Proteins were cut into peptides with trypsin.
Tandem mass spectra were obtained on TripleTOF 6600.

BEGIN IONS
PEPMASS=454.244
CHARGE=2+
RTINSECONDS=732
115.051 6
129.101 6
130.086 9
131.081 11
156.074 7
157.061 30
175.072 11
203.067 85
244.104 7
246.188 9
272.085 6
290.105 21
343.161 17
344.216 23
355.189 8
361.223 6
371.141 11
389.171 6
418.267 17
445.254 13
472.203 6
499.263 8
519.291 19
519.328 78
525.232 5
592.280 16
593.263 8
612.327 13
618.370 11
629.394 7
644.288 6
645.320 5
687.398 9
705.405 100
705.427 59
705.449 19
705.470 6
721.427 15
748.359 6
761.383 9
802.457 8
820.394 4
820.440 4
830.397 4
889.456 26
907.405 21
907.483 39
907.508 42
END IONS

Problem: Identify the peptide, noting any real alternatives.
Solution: SDSVTATVK
Posterior probability: 90%

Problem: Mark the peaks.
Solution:
- y2, 246.188
- y4, 418.267
- y5, 519.328
- y6, 618.370
- y7, 705.405
- y8, 820.440
- b2, 203.067
- b3, 290.105
- b4, 389.171
- b8, 761.383
- y1-H2O, 129.101
- y1-NH3, 130.086
- y7-H2O, 687.398
- y7-H2O 2+, 344.216
- y8-H2O, 802.457
- b3-H2O, 272.085
- b5-H2O, 472.203
- b7-H2O, 644.288
- a2, 175.072
- precursor-H2O 2+, 445.254
- precursor, 907.483